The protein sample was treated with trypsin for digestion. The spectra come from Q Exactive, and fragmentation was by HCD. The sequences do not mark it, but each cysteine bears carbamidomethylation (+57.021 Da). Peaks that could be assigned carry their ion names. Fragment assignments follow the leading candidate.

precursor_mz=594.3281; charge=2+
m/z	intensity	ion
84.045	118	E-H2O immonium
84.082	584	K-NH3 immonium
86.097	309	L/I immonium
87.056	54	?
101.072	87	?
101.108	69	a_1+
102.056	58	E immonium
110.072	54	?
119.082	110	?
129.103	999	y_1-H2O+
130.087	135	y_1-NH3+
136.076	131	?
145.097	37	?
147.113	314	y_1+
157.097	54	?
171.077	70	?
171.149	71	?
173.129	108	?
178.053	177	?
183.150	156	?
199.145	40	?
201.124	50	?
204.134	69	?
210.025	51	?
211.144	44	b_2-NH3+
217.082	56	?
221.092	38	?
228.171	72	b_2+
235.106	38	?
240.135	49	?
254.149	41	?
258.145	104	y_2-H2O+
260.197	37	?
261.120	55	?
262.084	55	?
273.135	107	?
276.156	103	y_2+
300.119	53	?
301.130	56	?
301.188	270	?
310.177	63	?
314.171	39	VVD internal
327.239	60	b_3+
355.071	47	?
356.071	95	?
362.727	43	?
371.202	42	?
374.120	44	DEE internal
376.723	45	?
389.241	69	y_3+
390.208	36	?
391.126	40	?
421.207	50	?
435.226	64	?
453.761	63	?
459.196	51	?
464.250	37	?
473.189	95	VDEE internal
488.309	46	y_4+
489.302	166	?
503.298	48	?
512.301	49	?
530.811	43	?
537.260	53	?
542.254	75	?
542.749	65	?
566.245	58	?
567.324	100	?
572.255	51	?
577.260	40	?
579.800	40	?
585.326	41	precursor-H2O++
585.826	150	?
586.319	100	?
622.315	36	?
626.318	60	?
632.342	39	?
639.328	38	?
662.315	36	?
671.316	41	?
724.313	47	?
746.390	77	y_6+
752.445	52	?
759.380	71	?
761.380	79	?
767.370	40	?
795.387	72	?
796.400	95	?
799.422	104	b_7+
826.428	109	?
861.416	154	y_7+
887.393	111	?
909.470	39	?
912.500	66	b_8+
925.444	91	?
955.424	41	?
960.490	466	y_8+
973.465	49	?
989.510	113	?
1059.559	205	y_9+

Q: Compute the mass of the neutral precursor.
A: M = (m/z − 1.00728) × 2 = 1186.642 Da.

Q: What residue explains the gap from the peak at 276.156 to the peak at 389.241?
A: gap=113.085; residue=leucine or isoleucine (L/I); residue mass=113.084

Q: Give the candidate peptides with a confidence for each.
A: KVVDEEVIEK, 0.99
Looks chimeric with: NWQHSAYPGK (2+, m/z 594.28): 204.134: y_2+; 301.130: b_2+; 301.188: y_3+; 464.250: y_4+; 566.245: b_4+; 724.313: b_6+; 759.380: y_7+